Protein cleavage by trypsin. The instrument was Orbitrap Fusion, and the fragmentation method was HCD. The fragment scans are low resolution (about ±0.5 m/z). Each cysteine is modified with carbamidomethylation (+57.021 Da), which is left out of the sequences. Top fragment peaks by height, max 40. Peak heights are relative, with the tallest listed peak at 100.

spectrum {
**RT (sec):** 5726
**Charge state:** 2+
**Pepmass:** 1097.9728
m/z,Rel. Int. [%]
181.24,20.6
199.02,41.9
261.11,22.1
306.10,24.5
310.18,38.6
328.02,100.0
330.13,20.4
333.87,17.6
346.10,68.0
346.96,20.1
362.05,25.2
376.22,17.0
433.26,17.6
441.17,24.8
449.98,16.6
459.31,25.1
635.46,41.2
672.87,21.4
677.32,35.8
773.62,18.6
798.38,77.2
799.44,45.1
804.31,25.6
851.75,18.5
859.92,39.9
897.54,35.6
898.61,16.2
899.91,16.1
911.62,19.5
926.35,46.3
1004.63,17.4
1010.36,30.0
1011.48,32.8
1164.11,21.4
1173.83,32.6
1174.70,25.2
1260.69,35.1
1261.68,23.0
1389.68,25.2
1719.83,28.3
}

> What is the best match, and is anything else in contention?
  ESEMPTMESYLVYAEEMR (almost certain, 99%)

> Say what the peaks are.
y2+ = 306.10 | y5+ = 635.46 | y6+ = 798.38 | y7+ = 897.54 | y8+ = 1010.36 | y9+ = 1173.83 | y10+ = 1260.69 | y11+ = 1389.68 | y14++ = 859.92 | b3+ = 346.10 | b2-H2O+ = 199.02 | b3-H2O+ = 328.02 | b4-H2O+ = 459.31 | y6+ iso1 = 799.44 | y7+ iso1 = 898.61 | y9+ iso1 = 1174.70 | y10+ iso1 = 1261.68

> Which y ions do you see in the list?
y2, y5, y6, y7, y8, y9, y10, y11 and y14.

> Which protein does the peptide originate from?
LysR family transcriptional regulator (BK022_18770, A0A1S1NXM7), residues 258 to 275.

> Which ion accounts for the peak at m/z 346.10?
m/z 346.10 is identified as b3+, representing the first 3 residues (ESE), charge 1+.

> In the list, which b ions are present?
b3.